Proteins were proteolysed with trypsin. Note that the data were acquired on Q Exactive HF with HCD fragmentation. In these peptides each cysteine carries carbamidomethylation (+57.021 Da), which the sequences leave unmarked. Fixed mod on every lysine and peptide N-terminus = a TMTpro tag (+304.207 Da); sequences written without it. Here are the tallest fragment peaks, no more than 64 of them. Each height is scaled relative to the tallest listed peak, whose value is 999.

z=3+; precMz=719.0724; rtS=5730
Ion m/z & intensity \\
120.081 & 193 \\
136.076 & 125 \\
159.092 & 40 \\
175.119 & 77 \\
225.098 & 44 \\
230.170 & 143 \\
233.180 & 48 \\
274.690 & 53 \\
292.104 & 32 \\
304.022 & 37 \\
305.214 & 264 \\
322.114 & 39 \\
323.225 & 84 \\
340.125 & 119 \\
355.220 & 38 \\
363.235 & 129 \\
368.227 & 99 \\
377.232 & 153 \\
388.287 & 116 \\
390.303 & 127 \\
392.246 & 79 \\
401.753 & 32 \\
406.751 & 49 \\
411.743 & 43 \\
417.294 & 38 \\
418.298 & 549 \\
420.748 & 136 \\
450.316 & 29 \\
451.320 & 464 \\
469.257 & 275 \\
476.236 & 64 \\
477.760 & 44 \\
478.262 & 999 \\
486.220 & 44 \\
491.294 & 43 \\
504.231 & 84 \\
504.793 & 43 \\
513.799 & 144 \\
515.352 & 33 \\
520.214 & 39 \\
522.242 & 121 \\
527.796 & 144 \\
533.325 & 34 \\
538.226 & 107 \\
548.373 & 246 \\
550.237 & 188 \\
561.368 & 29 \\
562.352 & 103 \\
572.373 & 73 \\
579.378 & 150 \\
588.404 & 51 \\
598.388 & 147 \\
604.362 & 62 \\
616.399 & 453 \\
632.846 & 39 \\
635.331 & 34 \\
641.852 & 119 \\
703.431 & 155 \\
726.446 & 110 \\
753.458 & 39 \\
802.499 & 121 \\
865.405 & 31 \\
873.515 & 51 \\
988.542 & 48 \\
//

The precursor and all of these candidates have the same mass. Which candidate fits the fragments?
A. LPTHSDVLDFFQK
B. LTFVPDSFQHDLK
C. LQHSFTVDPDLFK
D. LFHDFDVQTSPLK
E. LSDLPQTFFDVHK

Choice A, LPTHSDVLDFFQK. Looking at matched b and y ions, we get 14 for A, 2 for B, 3 for C, 2 for D and 2 for E.

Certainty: confident, 99%
Matched peaks:
| m/z | ion |
|---|---|
| 451.32 | y1 |
| 579.38 | y2 |
| 726.45 | y3 |
| 873.52 | y4 |
| 988.54 | y5 |
| 418.30 | b1 |
| 515.35 | b2 |
| 616.40 | b3 |
| 753.46 | b4 |
| 377.23 | b4++ |
| 420.75 | b5++ |
| 478.26 | b6++ |
| 527.80 | b7++ |
| 641.85 | b9++ |
| 561.37 | y2-H2O |
| 562.35 | y2-NH3 |
| 598.39 | b3-H2O |
| 368.23 | b4-H2O++ |
| 411.74 | b5-H2O++ |
| 469.26 | b6-H2O++ |
| 632.85 | b9-H2O++ |
| 390.30 | a1 |
| 588.40 | a3 |
| 225.10 | int(HS) |
| 322.11 | int(HSD-H2O) |
| 340.13 | int(HSD) |
| 538.23 | int(DFFQ) |
| 120.08 | Imm-F |
| 305.21 | tag ion |